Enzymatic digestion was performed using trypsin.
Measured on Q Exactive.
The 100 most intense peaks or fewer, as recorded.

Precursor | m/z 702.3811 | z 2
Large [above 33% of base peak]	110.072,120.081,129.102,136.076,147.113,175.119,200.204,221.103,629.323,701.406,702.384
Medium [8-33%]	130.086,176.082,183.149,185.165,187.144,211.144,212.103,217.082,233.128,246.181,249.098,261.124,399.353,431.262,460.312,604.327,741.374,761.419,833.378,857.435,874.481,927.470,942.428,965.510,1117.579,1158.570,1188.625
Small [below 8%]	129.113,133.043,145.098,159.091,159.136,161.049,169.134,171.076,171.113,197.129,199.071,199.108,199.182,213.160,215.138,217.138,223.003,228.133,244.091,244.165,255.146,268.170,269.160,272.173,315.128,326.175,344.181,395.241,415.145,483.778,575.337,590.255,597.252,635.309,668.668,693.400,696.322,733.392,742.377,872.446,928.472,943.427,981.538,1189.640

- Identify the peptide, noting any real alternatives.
  SKANELWDTIVK
Probability: 99%

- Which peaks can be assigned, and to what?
  147.113 y1 | 246.181 y2 | 460.312 y4 | 575.337 y5 | 761.419 y6 | 1117.579 y9 | 1188.625 y10 | 1158.570 b10 | 629.323 b11++ | 129.102 y1-H2O | 130.086 y1-NH3 | 199.108 b2-NH3 | 269.160 b3-H2O | 315.128 internal ANE | 159.091 imm W

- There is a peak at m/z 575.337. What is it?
  That peak, m/z 575.337, is y5: the last 5 residues (DTIVK), charge 1+.